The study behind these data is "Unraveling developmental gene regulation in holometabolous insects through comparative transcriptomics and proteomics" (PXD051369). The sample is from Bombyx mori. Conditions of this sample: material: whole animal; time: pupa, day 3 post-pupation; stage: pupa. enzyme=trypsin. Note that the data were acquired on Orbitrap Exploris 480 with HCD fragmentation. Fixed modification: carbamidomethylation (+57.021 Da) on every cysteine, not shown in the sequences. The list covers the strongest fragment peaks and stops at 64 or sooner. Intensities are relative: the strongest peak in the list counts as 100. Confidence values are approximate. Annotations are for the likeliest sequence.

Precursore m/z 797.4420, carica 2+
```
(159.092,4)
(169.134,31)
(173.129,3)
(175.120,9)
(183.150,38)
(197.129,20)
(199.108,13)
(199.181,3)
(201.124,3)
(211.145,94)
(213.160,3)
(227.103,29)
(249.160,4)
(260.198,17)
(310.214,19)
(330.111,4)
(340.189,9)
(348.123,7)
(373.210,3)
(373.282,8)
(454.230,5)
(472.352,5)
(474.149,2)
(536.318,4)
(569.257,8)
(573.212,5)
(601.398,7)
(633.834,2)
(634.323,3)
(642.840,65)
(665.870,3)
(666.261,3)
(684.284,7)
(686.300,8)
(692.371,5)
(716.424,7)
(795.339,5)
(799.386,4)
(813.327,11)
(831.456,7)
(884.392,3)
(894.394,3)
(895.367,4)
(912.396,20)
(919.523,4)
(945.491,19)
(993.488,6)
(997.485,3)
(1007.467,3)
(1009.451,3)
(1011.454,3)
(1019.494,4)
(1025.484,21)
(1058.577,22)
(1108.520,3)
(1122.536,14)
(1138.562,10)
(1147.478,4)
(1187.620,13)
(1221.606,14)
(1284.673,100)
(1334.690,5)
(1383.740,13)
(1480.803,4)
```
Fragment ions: y2 +IK 260.198, y3 +L 373.282, y4 +V 472.352, y5 +E 601.398, y6 +D 716.424, y7 +D 831.456, y8 +N 945.491, y9 +I 1058.577, y10 +E 1187.620, y11 +P 1284.673, y11^2 642.840, y12 +V 1383.740, y12^2 692.371, y13 +P 1480.803, b2 +IP 211.145, b3 +V 310.214, b9 993.488, b10 +E 1122.536, b11 +V 1221.606, b12 +L 1334.690, y11-18^2 633.834, y11-17^2 634.323, a2 183.150, internal PV-28 169.134, internal PV 197.129, internal PE-28 199.108, internal VL 213.160, internal PE 227.103, internal PEI 340.189, internal PEIN 454.230, internal NDDE 474.149, internal PEIND 569.257, internal PEINDD 684.284
Interpretation: IPVPEINDDEVLIK
Confidence in the match: secure, 99%
Could also be: nothing close
PTMs: none | Formula: C72H120N16O24 | Calculated mass: 1592.8661 Da | Backbone bonds with an ion: 12 of 13 | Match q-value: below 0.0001 | Taxon: Bombyx mori | Neutral mass: 1592.869 Da